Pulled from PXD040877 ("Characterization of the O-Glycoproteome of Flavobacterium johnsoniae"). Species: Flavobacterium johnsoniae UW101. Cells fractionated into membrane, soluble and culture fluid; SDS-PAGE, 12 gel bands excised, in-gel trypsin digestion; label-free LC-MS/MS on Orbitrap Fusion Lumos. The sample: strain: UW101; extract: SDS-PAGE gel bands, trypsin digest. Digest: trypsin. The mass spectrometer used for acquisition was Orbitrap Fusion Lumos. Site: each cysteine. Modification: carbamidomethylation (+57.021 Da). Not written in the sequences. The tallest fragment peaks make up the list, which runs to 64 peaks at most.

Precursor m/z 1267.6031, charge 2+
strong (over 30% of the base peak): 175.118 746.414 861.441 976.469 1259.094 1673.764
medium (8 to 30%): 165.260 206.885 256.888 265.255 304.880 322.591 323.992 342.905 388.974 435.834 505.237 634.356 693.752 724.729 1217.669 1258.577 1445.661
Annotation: 175.12 -> y1+ +R | 505.24 -> y4+ +SQD | 746.41 -> y6+ +KL | 861.44 -> y7+ +D | 976.47 -> y8+ +N[Deamidated] | 1445.66 -> b14+ | 1673.76 -> b16+ +IN[Deamidated] | 1259.09 -> p-NH3++
Plausible peptides:
  FSIEGHTDNTGSAKIN[Deamidated]DKLSQDR, 90%
Formula: C105H168N32O41 | Theoretical neutral mass: 2533.2045 Da | Error: -5.1 ppm | Cleavages seen: 6 of 22 | Protein match: OmpA/MotB domain protein (Fjoh_0697, A5FM39) | Location: 408-430 | Protein's organism: Flavobacterium johnsoniae | Precursor neutral mass: 2533.192 Da | Order taken from the database: F1-K14, K18-L19, S20-D22